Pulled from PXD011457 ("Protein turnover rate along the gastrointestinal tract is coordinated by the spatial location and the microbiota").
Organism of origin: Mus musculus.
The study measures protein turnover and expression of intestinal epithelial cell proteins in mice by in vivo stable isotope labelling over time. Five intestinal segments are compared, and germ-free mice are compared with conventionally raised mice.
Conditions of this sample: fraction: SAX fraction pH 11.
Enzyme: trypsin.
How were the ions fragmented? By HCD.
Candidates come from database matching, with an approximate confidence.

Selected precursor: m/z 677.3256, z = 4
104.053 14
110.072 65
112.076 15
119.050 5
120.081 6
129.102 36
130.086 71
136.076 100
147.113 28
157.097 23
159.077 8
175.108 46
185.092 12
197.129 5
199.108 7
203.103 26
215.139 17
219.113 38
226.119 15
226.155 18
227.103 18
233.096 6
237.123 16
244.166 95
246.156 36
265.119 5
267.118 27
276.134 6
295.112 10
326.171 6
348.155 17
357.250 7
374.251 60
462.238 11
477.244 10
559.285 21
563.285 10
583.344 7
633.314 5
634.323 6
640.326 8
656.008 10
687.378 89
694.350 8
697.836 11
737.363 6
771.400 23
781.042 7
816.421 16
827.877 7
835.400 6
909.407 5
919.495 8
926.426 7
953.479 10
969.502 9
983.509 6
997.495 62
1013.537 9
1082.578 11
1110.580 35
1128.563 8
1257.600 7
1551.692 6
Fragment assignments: 104.053: immonium M; 110.072: immonium H; 129.102: y_1-H2O; 130.086: y_1-NH3; 136.076: immonium Y; 147.113: y_1; 175.108: a_2; 185.092: b_2-H2O; 199.108: internal PT; 203.103: b_2; 227.103: internal EP; 237.123: internal TY-CO; 265.119: internal TY; 267.118: internal YM-CO; 295.112: internal YM; 348.155: b_3-H2O; 374.251: y_3; 477.244: y_8++; 656.008: y_18+++; 687.378: y_6; 694.350: y_19+++; 737.363: y_20+++; 781.042: y_21+++; 816.421: y_7; 835.400: y_22+++; 953.479: y_8; 983.509: y_18++
Call: TTYMEDGQIRSIAATDHEPTDARK
Confidence: probable, 90%
Not ruled out: none found
Backbone bonds with an ion: 10 of 23
From protein: Glutamyl aminopeptidase (Enpep, P16406)
Residues the ladder does not order: G7-D16, P19-D21, A22-R23